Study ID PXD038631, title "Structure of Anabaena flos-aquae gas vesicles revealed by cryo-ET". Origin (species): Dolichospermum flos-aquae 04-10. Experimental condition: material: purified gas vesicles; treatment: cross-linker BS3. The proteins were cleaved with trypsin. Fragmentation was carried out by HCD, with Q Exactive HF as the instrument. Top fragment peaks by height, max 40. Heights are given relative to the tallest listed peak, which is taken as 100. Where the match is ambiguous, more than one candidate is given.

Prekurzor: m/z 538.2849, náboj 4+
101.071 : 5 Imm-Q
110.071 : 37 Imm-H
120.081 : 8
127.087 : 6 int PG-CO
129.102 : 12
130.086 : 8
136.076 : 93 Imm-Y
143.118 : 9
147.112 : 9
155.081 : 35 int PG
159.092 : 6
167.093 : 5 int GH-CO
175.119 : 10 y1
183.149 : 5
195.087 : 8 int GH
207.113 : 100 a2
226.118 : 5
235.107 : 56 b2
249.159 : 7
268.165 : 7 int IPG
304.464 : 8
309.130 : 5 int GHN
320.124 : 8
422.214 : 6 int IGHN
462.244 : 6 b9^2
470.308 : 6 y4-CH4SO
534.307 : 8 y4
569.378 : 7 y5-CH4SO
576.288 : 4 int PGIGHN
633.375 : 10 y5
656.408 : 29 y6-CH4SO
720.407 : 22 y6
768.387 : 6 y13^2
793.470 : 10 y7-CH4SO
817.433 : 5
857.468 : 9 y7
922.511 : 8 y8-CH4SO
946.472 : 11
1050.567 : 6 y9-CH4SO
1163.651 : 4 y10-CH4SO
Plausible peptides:
- AYIPGIGHNLQEHSVVM(+15.99)IR	0.90
Elemental formula: C95H152N28O27S; Precursor mass error: +0.1 ppm; Matched intensity: 84%; Cleavages seen: 8 of 18; Protein: 30S ribosomal protein S12 (FJR39_02745, A0ACC7S177); Precursor neutral mass: 2149.110 Da; Order not shown by the fragments: A1-Y2, I3-I6, G7-N9, L10-E12, V16-I18